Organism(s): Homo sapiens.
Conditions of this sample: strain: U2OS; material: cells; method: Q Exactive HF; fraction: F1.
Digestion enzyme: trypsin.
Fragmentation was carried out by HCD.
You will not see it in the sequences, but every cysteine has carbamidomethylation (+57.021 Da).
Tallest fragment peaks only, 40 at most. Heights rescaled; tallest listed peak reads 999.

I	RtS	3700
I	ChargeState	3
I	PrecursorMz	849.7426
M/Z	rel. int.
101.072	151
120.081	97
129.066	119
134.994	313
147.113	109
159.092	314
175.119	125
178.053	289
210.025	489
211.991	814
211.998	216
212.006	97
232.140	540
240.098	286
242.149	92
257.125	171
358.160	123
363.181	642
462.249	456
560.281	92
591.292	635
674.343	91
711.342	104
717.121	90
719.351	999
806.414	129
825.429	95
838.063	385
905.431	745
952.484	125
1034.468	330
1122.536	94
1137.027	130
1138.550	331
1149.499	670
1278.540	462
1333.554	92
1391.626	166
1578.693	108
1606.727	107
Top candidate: EWRQKLQGELEDEWQEVMGR selected as M+1 (confidence 0.85)
Calculated mass: 2545.2020 Da | Bond coverage: 11 of 19 | Source protein: NF-kappa-B inhibitor-like protein 1 (NFKBIL1, Q9UBC1) | Location: 164-183 | Taxon: Homo sapiens | Order not shown by the fragments: E1-E9
Fragment annotation: 101.072: immonium Q | 159.092: immonium W | 175.119: y1 | 232.140: y2 | 242.149: int LQ | 358.160: int LED | 363.181: y3 | 462.249: y4 | 591.292: y5 | 719.351: y6 | 905.431: y7 | 1034.468: y8 | 1149.499: y9 | 1278.540: y10 | 1391.626: y11